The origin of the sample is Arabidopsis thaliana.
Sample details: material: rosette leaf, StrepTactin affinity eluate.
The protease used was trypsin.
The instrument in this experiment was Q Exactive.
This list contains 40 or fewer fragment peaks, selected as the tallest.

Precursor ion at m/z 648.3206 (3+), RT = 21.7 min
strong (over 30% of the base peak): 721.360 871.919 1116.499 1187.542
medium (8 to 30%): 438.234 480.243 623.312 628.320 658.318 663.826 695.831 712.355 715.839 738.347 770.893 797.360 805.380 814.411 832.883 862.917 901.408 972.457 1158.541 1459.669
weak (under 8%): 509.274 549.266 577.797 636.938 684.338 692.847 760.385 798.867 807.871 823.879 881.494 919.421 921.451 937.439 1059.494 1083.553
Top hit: TVDSVGETASDVREAAAHK, 0.99
Precursor error: +0.4 ppm; Matched intensity: 47%; Bonds covered: 10 of 18; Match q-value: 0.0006; Observed mass: 1941.940 Da; Stretches of unproven order: S10-D11, V12-K19
Ion assignments:
871.919 → y17++
721.360 → y14++
814.411 → y16++
862.917 → y17-H2O++
770.893 → y15++
712.355 → y14-H2O++
628.320 → y12++
692.847 → y13++
577.797 → y11++
684.338 → y13-NH3++
1083.553 → y10
881.494 → y8
921.451 → y18++
Further peaks fit a co-eluting peptide: NYAYDKAGSAYDNAGYAK (3+, m/z 647.96): y4 438.234, y5 509.274, y6 623.312, y8 901.408, y11 1116.499